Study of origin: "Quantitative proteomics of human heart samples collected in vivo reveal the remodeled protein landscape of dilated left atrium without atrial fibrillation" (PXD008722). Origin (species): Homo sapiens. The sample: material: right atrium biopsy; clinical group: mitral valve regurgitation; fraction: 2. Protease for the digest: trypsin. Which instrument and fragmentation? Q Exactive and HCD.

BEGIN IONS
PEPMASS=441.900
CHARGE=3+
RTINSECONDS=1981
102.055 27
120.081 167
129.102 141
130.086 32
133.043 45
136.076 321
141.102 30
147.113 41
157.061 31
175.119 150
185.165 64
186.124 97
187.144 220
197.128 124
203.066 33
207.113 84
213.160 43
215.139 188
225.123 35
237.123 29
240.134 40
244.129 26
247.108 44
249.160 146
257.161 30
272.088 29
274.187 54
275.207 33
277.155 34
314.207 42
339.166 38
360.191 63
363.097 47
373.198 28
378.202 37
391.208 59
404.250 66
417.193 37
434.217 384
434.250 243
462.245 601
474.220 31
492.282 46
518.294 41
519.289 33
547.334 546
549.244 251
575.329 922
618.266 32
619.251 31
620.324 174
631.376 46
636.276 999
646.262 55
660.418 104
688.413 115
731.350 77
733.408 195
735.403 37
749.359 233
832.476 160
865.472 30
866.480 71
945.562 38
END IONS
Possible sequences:
1. RFSALLSDC(cam)VR [99%]
Modifications: carbamidomethylation on C9 | Chemical formula: C56H94N18O17S | Cleavages seen: 8 of 10 | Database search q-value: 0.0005 | Source protein: Protein Niban 1 (NIBAN1, Q9BZQ8) | Neutral mass: 1322.678 Da | Stretches of unproven order: R1-S3
Peak assignments: 120.081 [F immonium]; 133.043 [C(cam) immonium]; 175.119 [y1]; 203.066 [int. SD]; 257.161 [y2-NH3]; 274.187 [y2]; 314.207 [int. LLS]; 363.097 [int. SDC(cam)]; 373.198 [b3-H2O]; 391.208 [b3]; 417.193 [y3-NH3]; 434.217 [y3]; 434.250 [a4]; 462.245 [b4]; 547.334 [a5]; 549.244 [y4]; 575.329 [b5]; 618.266 [y5-H2O]; 619.251 [y5-NH3]; 636.276 [y5]; 660.418 [a6]; 688.413 [b6]; 731.350 [y6-H2O]; 749.359 [y6]
Probable co-eluting peptide: ELNVSFINEKK (3+), giving 147.113 [y1]; 275.207 [y2]; 404.250 [y3]; 518.294 [y4]; 631.376 [y5]; 865.472 [y7]